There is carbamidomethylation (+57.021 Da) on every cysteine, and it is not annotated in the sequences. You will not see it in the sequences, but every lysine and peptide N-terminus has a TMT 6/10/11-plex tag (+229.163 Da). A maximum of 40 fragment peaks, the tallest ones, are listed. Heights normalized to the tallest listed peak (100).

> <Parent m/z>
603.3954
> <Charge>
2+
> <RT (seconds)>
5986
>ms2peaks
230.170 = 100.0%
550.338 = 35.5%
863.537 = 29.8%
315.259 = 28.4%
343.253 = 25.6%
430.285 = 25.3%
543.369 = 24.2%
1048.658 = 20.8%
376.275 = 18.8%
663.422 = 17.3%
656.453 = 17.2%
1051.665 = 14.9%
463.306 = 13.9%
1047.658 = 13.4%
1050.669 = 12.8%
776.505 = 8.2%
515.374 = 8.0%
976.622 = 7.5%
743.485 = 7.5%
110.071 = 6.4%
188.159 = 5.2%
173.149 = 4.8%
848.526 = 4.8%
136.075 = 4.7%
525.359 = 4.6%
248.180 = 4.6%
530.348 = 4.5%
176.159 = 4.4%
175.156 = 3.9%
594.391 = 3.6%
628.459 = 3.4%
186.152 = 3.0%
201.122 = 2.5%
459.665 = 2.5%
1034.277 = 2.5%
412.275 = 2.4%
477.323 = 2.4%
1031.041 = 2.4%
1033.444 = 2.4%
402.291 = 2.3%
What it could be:
  ISLISSK, 99%
Theoretical neutral mass: 1204.7797 Da; Explained intensity: 75%; Backbone bonds with an ion: 6 of 6; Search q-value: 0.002
Ion assignments: 230.170 (tag ion), 550.338 (y3), 863.537 (y6), 315.259 (a1), 343.253 (b1), 430.285 (b2), 543.369 (b3), 376.275 (y1), 663.422 (y4), 656.453 (b4), 463.306 (y2), 776.505 (y5), 515.374 (a3), 743.485 (b5), 525.359 (b3-H2O), 594.391 (parent-H2O++), 628.459 (a4), 201.122 (internal-SL), 412.275 (b2-H2O), 402.291 (a2)

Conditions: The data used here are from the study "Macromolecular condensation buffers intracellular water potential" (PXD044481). Sample from Mus musculus. The protease here was trypsin. Acquisition: HCD on Q Exactive.